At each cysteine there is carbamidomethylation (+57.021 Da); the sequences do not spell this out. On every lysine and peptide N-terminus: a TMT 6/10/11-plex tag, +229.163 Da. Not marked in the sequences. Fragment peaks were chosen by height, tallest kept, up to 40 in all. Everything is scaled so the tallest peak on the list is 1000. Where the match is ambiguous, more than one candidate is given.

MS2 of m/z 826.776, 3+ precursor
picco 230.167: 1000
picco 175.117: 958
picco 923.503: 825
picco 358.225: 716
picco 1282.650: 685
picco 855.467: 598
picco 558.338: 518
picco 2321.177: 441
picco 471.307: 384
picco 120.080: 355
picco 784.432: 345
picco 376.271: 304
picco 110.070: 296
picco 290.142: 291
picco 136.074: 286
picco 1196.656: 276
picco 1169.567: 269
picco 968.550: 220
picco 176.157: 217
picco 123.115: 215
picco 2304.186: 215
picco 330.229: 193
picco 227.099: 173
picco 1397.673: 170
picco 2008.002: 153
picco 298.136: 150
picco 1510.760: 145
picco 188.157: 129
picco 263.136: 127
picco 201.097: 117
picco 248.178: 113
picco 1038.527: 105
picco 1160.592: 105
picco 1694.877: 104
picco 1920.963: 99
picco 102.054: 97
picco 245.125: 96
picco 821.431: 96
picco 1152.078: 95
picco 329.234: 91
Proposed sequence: QISPEAILDIMDFKEDR, 99%
Elemental formula: C104[13C]8H182N24[15N]2O34S | Calculated mass: 2477.3242 Da | Intensity explained: 77% | Bond coverage: 13 of 16 | Protein: Phosphopantothenate--cysteine ligase (NEMVEDRAFT_v1g163564, A7RWM5) | Location: 100-116 | Protein's organism: Nematostella vectensis | Residues whose order the peaks leave open: P4-E5, F13-E15
Assignments:
m/z 230.167: whole tag
m/z 175.117: y1
m/z 923.503: y5
m/z 358.225: b1
m/z 1282.650: y8
m/z 855.467: b6
m/z 558.338: b3
m/z 471.307: b2
m/z 120.080: immonium F
m/z 784.432: b5
m/z 290.142: y2
m/z 1196.656: b9
m/z 1169.567: y7
m/z 968.550: b7
m/z 2304.186: b16
m/z 330.229: a1
m/z 227.099: internal-PE
m/z 1397.673: y9
m/z 2008.002: y15
m/z 298.136: internal-PEA
m/z 1510.760: y10
m/z 1038.527: y6
m/z 1694.877: y12
m/z 1920.963: y14
m/z 102.054: immonium E

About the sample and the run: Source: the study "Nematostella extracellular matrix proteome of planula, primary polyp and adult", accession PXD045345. Derived from Nematostella vectensis. The protease used was trypsin. The measurements were made on Q Exactive.